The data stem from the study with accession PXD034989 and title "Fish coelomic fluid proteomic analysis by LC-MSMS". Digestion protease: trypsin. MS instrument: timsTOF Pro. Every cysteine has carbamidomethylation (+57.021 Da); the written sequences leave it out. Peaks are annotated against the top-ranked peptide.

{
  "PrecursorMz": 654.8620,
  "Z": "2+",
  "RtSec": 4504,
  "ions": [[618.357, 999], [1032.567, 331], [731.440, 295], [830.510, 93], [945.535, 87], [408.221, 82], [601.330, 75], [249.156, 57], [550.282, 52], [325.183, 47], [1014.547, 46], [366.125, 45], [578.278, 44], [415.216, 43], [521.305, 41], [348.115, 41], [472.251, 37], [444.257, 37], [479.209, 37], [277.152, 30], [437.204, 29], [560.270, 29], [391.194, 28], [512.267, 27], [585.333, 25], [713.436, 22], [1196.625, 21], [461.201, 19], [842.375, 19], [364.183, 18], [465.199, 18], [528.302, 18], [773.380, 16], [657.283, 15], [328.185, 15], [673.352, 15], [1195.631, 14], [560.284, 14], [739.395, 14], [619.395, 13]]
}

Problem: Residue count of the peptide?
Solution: It contains 11 residues.

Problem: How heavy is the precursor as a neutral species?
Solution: The calculation (m/z − 1.00728) × 2 returns 1307.709 Da.

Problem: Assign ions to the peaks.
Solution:
ion	m/z
y3 +NFK	408.221
y4 +L	521.305
y5 +P	618.357
y6 +I	731.440
y7 +V	830.510
y8 +D	945.535
y9 +S	1032.567
y10 +Y	1195.631
b2 +LY	277.152
b3 +S	364.183
b4 +D	479.209
b5 +V	578.278
y3-NH3	391.194
y5-NH3	601.330
y9-H2O	1014.547
b4-H2O	461.201
b5-H2O	560.270
b6-H2O	673.352
a2	249.156
a5	550.282
int. PLN	325.183
int. DVI	328.185
int. YSD-H2O	348.115
int. YSD	366.125
int. SDVI	415.216
int. YSDV	465.199
int. PLNF	472.251

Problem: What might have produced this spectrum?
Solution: LYSDVIPLNFK
Posterior probability: 99%

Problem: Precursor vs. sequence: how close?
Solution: Referenced to the computed m/z of 654.8635, the error is -2.4 ppm.

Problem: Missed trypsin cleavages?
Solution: No missed cleavages.

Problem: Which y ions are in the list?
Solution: y3, y4, y5, y6, y7, y8, y9 and y10.

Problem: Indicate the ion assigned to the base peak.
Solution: Identity of m/z 618.357: y5 - the last 5 residues (PLNFK), charge 1+.